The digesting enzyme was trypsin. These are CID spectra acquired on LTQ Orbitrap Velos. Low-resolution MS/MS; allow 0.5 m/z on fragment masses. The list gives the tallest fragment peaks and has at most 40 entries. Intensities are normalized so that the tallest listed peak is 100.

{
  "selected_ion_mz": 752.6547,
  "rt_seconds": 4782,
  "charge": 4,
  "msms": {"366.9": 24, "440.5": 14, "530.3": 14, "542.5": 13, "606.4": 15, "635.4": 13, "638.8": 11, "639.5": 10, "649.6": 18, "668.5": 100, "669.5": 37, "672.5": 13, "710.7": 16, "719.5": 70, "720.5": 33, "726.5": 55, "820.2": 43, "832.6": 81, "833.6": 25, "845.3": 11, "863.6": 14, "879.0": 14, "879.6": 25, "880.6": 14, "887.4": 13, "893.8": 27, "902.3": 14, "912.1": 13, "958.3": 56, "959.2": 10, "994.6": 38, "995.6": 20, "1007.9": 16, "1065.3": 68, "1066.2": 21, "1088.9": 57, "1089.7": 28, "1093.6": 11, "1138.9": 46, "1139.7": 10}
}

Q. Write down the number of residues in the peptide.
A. It has 20 residues.

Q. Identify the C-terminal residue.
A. It is arginine (R).

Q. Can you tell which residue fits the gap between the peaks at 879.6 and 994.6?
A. Gap: 115.0 | Match: aspartate (D) | Residue mass: 115.0

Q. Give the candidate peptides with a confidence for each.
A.
1. [iTRAQ8plex]-DEGLLPNK[iTRAQ8plex]YFEVDFPM[Oxidation]IVTR	99%

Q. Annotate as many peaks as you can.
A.
b5 832.6
b4 719.5
b13^2 1065.3
y15^2 1088.9
b11^2 958.3
y15^3 726.5
b14^2 1138.9
b9^2 820.2
y8 994.6
b4 M+1 720.5
b10^2 893.8
b5 M+1 833.6
y7 879.6
y6^2 366.9
y8 M+1 995.6
b12^2 1007.9
b3 606.4
y7 M+1 880.6
y7^2 440.5
y19^3 863.6
y5 635.4
y9 1093.6

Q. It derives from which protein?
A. Leucine carboxyl methyltransferase 1 (Lcmt1, Q6P4Z6, Rattus norvegicus), residues 108 to 127.

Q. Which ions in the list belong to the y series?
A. y5, y6, y7, y8, y9, y15 and y19.